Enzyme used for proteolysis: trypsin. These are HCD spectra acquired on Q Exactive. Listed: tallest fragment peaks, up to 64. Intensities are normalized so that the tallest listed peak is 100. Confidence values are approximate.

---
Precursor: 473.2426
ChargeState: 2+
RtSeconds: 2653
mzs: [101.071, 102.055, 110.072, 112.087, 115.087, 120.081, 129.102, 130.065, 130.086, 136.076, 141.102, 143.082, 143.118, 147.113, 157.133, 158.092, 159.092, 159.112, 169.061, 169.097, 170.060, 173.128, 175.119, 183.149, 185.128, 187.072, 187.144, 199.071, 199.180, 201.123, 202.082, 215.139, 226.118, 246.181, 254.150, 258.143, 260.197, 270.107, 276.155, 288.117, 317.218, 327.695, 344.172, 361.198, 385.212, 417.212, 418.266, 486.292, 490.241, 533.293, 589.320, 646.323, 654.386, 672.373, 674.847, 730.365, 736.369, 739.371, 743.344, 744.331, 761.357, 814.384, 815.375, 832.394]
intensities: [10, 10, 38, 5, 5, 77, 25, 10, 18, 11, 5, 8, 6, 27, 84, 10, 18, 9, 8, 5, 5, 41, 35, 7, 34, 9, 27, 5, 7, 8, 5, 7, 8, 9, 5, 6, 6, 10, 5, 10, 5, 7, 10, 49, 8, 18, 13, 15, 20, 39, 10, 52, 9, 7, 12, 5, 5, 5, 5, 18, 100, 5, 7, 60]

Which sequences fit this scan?
LAN(+0.98)GVEWR
Confidence: 99%

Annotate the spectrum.
imm. E	102.055
imm. R-NH3	112.087
a2	157.133
y1-NH3	158.092
imm. W	159.092
y1	175.119
b2	185.128
internal-AN(+0.98)	187.072
y2-NH3	344.172
y2	361.198
y3	490.241
y6-H2O	743.344
y6-NH3	744.331
y6	761.357
y7-H2O	814.384
y7-NH3	815.375
y7	832.394

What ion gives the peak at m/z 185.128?
The signal at m/z 185.128 is annotated b2: the first 2 residues (LA), charge 1+.